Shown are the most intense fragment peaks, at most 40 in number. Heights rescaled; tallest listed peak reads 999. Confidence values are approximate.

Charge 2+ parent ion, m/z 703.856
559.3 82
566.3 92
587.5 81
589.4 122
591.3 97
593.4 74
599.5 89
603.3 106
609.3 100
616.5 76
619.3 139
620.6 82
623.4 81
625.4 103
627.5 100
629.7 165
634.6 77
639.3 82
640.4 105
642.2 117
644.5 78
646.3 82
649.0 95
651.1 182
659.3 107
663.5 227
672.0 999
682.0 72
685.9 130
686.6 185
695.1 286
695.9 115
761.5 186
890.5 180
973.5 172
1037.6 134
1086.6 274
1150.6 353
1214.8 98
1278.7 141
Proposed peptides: {"KQLM(ox)ESSGNAVAR": 0.99}
Mods: oxidation on M4 | Backbone bonds with an ion: 6 of 12 | Observed mass: 1405.697 Da | Residues whose order the peaks leave open: G8-R13
Ion assignments: 587.5 [y6], 646.3 [b5], 695.1 [p-H2O++], 761.5 [y8], 890.5 [y9], 973.5 [b9-H2O], 1037.6 [y10], 1150.6 [y11], 1278.7 [y12]

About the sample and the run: The sample: run type: fraction series; organism: Candidatus Nanohaloarchaeum antarcticus with Halorubrum lacusprofundi (enrichment co-culture); material: cells (whole cell protein extract); extract: SDS-PAGE gel slice, in-gel trypsin digest; fraction: gel slice 52-95 kDa. Cleaved with trypsin. Recorded on Orbitrap Fusion Lumos. Fragment m/z values are accurate only to about 0.5.